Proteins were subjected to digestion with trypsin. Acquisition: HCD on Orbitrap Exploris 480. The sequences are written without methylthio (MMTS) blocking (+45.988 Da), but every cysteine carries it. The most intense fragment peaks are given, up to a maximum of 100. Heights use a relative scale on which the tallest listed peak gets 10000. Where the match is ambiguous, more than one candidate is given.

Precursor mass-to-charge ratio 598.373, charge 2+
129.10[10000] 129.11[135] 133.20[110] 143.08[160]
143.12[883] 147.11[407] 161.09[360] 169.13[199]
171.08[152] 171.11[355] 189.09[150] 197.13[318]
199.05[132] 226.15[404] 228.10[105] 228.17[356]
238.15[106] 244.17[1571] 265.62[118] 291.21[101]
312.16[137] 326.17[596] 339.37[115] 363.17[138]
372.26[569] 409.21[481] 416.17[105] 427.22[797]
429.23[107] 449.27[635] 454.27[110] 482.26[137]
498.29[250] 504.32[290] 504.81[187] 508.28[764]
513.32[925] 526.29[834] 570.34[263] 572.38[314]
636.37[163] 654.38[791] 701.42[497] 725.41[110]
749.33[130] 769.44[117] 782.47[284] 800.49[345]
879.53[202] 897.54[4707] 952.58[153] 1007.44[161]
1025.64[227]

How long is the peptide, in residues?
It has 11 residues.

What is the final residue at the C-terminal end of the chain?
Lysine, written K.

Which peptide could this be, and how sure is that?
AVKPVETVKPK
Probability: 99%

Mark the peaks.
129.10: y1-H2O
897.54: y8
244.17: y2
513.32: y9(2+)
143.12: a2
526.29: int(PVETV)
427.22: int(PVET)
654.38: int(PVETVK)
449.27: y8(2+)
326.17: int(PVE)
372.26: y3
701.42: y6
147.11: y1
226.15: y2-H2O
171.11: b2
800.49: y7
572.38: y5
504.32: y9-H2O(2+)
782.47: y7-H2O
1025.64: y9
879.53: y8-H2O
504.81: y9-NH3(2+)
952.58: b9
454.27: int(KPVE)
429.23: int(VETV)